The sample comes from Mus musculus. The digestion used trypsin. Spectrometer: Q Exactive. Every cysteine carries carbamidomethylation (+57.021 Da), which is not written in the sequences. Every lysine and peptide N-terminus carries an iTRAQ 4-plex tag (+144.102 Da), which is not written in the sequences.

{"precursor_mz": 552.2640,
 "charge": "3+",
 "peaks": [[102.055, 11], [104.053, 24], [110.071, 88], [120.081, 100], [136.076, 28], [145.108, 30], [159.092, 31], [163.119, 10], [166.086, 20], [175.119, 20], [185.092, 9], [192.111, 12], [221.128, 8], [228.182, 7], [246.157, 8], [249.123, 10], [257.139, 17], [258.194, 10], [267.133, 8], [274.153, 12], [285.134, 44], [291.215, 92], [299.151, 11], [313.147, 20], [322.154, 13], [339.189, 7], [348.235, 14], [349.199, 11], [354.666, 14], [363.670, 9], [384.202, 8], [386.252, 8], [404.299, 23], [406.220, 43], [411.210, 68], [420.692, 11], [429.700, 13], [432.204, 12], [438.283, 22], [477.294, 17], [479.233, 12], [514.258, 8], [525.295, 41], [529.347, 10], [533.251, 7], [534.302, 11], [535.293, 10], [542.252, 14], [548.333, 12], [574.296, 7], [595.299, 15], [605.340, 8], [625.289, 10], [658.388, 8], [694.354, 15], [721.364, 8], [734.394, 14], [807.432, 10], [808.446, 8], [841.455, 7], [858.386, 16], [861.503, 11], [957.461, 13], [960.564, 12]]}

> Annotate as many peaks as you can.
y1 166.086, y2 267.133, b1 274.153, b2 411.210, b3 542.252, b4++ 322.154, b6 858.386, b6++ 429.700, b7 957.461, b7++ 479.233, y2-H2O 249.123, y4-H2O 533.251, b4-H2O 625.289, b4-H2O++ 313.147, b5-H2O++ 363.670, b6-H2O++ 420.692, a1 246.157, a3 514.258, VFH internal 384.202, FHF internal 432.204, Imm-E 102.055, Imm-M 104.053, Imm-H 110.071, Imm-F 120.081, intact tag 145.108

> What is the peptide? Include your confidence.
EHMTTNVFHFTF
P(correct): 99%

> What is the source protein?
Acyl-coenzyme A thioesterase 9, mitochondrial (Acot9, Q9R0X4), residues 384 to 395 (other genes whose proteins hold it: 1).

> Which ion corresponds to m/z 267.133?
m/z 267.133 represents y2, namely the last 2 residues (TF), charge 1+.

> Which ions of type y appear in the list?
y1 and y2.